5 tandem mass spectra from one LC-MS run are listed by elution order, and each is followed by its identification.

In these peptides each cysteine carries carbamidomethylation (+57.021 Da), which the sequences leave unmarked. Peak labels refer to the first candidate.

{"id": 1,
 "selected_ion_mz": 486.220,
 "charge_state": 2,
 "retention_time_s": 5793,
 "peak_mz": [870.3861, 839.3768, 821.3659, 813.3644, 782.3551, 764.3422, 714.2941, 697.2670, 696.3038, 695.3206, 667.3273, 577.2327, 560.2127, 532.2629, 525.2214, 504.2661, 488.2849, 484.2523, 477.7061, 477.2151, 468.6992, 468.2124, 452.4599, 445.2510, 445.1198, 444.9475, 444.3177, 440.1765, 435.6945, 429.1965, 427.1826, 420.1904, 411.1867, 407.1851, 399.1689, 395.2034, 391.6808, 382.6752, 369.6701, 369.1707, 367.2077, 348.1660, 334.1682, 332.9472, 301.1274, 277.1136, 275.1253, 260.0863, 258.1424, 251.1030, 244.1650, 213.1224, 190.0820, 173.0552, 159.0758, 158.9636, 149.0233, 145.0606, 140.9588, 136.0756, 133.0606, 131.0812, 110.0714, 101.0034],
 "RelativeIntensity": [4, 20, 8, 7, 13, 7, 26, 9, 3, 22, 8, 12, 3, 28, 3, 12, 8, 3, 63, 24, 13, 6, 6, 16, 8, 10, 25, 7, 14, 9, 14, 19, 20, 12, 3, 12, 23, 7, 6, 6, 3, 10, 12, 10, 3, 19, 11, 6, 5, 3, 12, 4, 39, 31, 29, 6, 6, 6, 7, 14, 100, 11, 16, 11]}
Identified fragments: imm(H) (110.0714); a_2 (131.0812); y_1 (133.0606); imm(Y) (136.0756); internal SG (145.0606); b_2 (159.0758); y_2-NH3 (173.0552); y_2 (190.0820); internal YS (251.1030); b_3 (258.1424); y_3-NH3 (260.0863); internal HH (275.1253); y_3 (277.1136); internal HY (301.1274); b_6++ (348.1660); a_4 (367.2077); b_7-H2O++ (382.6752); b_7++ (391.6808); b_4 (395.2034); y_7++ (407.1851); b_8-H2O++ (411.1867); b_8++ (420.1904); y_8-NH3++ (427.1826); y_8++ (435.6945); y_4 (440.1765); precursor-H2O++ (477.2151); precursor-NH3++ (477.7061); a_5 (504.2661); internal HHYS (525.2214); b_5 (532.2629); y_5-NH3 (560.2127); y_5 (577.2327); a_6 (667.3273); b_6 (695.3206); y_6-NH3 (697.2670); y_6 (714.2941); b_7-H2O (764.3422); b_7 (782.3551); y_7 (813.3644); b_8-H2O (821.3659); b_8 (839.3768); y_8 (870.3861)
Suggested sequence: TGVHHYSGN (confidence 99%)
Modifications: none; Formula: C41H58N14O14; Theoretical neutral mass: 970.4257 Da; Bond coverage: 8 of 8; Residues the ladder does not order: none

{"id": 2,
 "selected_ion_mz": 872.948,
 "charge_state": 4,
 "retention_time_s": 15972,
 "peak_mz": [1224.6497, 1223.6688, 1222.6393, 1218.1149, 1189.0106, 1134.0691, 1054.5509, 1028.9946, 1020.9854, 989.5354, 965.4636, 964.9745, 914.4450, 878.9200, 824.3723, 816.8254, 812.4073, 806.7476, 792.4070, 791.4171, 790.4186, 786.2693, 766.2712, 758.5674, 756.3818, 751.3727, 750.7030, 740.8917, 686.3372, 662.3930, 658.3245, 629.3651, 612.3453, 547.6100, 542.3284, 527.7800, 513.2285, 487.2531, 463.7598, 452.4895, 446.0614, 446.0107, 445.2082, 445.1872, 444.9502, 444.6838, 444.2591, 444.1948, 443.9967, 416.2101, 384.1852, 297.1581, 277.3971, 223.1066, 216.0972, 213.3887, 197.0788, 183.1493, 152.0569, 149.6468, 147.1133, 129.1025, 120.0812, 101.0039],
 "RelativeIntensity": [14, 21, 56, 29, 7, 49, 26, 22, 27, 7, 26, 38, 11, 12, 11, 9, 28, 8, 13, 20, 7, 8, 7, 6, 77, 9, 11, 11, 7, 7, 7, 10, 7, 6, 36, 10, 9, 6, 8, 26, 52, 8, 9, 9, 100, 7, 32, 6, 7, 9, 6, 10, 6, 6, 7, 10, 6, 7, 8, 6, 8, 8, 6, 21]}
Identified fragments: y_1-H2O (129.1025); y_1 (147.1133); internal PAQ (297.1581); internal SPAQ (384.1852); b_10++ (527.7800); b_5 (542.3284); b_6 (629.3651); internal PLQTAM[+15.9949] (658.3245); y_19+++ (686.3372); y_14++ (740.8917); y_21+++ (756.3818); y_23+++ (812.4073); y_16++ (878.9200); y_17++ (914.4450); y_18++ (964.9745); y_19++ (1028.9946); b_10 (1054.5509); y_21++ (1134.0691); y_23++ (1218.1149); b_12 (1222.6393)
Suggested sequence: KNSLVSPAQEPAPLQTAM[+15.9949]EPQTTVVHNATDGIK (confidence 90%)
Modifications: oxidation on M18; Formula: C149H246N42O52S; Theoretical neutral mass: 3487.7617 Da; Bond coverage: 10 of 32; Residues the ladder does not order: K1-V5, P7-E10, P11-A12, P13-L14, M18-E19, P20-I32

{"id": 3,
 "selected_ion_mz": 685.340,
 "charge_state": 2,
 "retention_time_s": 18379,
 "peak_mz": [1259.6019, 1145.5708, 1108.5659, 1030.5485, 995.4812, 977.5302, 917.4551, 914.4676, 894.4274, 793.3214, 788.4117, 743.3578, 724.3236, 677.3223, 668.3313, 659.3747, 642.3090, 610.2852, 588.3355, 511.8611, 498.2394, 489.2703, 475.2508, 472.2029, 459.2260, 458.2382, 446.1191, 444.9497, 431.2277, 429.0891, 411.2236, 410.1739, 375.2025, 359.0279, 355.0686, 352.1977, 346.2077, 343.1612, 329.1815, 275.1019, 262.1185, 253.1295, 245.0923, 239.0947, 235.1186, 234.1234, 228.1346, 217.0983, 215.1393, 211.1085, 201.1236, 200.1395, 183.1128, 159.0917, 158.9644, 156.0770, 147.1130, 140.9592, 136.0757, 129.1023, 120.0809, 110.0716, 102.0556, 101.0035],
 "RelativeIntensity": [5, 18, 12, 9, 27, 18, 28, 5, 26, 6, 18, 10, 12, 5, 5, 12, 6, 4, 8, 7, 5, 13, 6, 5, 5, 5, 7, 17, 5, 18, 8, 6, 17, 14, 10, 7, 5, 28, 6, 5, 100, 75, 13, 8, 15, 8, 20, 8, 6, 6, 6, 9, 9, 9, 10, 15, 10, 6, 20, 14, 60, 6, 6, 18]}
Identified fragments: imm(E) (102.0556); imm(H) (110.0716); imm(F) (120.0809); y_1 (156.0770); internal NL-CO (200.1395); internal LT (215.1393); internal NL (228.1346); a_2 (234.1234); y_2-H2O (235.1186); b_2-NH3 (245.0923); y_2 (253.1295); b_2 (262.1185); internal NLT (329.1815); y_3 (352.1977); b_3 (375.2025); b_4-H2O (458.2382); b_4-NH3 (459.2260); internal NEQ[+0.9840]V (472.2029); y_9++ (498.2394); y_5 (610.2852); y_6 (724.3236); y_8 (894.4274); y_9 (995.4812); y_10 (1108.5659)
Suggested sequence: FNLTGLNEQ[+0.9840]VPH (confidence 90%); alternatively FNLTGLN[+0.9840]EQVPH (confidence 10%)
Same sequence; the site is what is uncertain.
Modifications: deamidation on Q9; Formula: C61H92N16O20; Theoretical neutral mass: 1368.6674 Da; Bond coverage: 8 of 11; Residues the ladder does not order: F1-N2, G5-L6, E8-Q9

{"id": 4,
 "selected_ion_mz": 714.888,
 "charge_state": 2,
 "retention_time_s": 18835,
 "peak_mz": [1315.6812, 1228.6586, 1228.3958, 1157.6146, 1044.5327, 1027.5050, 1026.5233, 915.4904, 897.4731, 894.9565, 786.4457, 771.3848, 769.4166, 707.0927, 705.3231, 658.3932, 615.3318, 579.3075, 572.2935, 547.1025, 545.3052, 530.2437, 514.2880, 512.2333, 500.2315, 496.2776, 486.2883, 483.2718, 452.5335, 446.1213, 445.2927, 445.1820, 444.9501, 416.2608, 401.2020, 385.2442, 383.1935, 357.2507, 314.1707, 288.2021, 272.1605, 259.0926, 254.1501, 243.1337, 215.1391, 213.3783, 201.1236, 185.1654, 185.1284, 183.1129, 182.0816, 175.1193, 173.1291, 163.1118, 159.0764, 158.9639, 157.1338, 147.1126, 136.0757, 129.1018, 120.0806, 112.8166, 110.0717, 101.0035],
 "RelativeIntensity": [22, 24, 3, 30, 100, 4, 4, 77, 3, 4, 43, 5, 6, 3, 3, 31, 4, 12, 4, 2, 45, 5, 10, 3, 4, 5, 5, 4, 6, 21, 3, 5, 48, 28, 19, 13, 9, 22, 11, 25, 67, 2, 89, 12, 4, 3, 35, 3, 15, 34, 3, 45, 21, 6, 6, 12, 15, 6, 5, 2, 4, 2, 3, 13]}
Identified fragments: internal AL-CO (157.1338); internal SA (159.0764); a_2 (173.1291); y_1 (175.1193); b_2-H2O (183.1129); internal AL (185.1284); b_2 (201.1236); internal LE-CO (215.1391); internal LE (243.1337); b_3-H2O (254.1501); internal EE (259.0926); b_3 (272.1605); y_2 (288.2021); internal ALE (314.1707); a_4 (357.2507); b_4 (385.2442); internal SALE (401.2020); y_3 (416.2608); b_5-H2O (496.2776); internal LEEQ (500.2315); b_5 (514.2880); y_4 (545.3052); y_9++ (579.3075); y_5 (658.3932); y_6-NH3 (769.4166); b_7 (771.3848); y_6 (786.4457); y_7-H2O (897.4731); y_7 (915.4904); y_8-H2O (1026.5233); y_8-NH3 (1027.5050); y_8 (1044.5327); y_9 (1157.6146); y_10 (1228.6586); y_11 (1315.6812)
Suggested sequence: ISALEEQLQ[+0.9840]QIR (confidence 95%)
Modifications: deamidation on Q9; Formula: C61H105N17O22; Theoretical neutral mass: 1427.7620 Da; Bond coverage: 11 of 11; Residues the ladder does not order: none

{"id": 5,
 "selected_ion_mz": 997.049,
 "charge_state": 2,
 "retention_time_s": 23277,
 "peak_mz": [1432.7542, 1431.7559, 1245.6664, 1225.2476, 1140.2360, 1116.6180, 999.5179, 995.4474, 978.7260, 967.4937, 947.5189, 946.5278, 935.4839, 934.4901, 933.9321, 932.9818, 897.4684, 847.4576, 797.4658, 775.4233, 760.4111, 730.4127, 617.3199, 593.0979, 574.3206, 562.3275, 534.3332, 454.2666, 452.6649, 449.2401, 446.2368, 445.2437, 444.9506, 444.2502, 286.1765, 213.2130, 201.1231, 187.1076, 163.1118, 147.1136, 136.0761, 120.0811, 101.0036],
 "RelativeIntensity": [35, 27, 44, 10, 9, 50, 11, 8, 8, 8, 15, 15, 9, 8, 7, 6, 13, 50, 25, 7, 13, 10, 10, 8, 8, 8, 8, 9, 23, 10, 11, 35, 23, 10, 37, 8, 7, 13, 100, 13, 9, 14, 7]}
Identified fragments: imm(Y) (136.0761); y_1 (147.1136); b_2 (187.1076); internal LS (201.1231); b_3 (286.1765); b_4 (449.2401); a_5 (534.3332); b_5 (562.3275); y_5 (574.3206); b_7-H2O (730.4127); y_7 (760.4111); y_8 (847.4576); b_9 (934.4901); y_9 (946.5278); y_11 (1116.6180); y_12 (1245.6664); y_14 (1431.7559); y_14 isotope (1432.7542)
Suggested sequence: SVVYLSVEGLVSSVQEGIK (confidence 99%)
Modifications: none; Formula: C89H149N21O30; Theoretical neutral mass: 1992.0779 Da; Bond coverage: 12 of 18; Residues the ladder does not order: S1-V2, S6-V7, S13-V14, Q15-I18

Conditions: The material is from Homo sapiens. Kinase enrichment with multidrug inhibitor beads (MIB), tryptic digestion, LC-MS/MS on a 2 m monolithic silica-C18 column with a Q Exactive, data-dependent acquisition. Sample details: extract: multidrug inhibitor bead kinase enrichment; method: 2 m monolithic silica-C18 column, Q Exactive. Fragmentation technique: HCD.